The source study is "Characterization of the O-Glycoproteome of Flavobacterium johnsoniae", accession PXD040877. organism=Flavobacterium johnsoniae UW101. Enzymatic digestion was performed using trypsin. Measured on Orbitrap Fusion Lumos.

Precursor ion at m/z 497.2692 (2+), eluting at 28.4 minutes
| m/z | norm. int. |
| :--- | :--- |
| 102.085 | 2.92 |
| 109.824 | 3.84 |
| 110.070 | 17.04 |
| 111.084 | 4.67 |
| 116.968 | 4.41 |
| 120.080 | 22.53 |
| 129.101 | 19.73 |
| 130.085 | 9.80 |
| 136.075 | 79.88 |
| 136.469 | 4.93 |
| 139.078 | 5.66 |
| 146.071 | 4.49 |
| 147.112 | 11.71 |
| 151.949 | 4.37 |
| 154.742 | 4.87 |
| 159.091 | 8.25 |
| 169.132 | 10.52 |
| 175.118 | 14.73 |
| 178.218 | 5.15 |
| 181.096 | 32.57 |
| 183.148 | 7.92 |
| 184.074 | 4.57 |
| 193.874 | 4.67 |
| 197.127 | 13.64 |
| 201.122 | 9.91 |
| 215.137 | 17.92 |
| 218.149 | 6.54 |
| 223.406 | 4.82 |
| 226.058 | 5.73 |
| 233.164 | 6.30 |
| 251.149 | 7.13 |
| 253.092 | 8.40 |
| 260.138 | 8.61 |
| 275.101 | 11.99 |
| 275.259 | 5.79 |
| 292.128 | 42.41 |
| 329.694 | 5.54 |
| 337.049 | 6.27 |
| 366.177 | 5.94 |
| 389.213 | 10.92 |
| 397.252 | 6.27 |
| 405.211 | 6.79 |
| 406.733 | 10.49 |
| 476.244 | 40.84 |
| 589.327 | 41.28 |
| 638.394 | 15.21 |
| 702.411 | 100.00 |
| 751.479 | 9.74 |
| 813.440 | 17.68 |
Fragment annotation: nothing assigned
Call: none found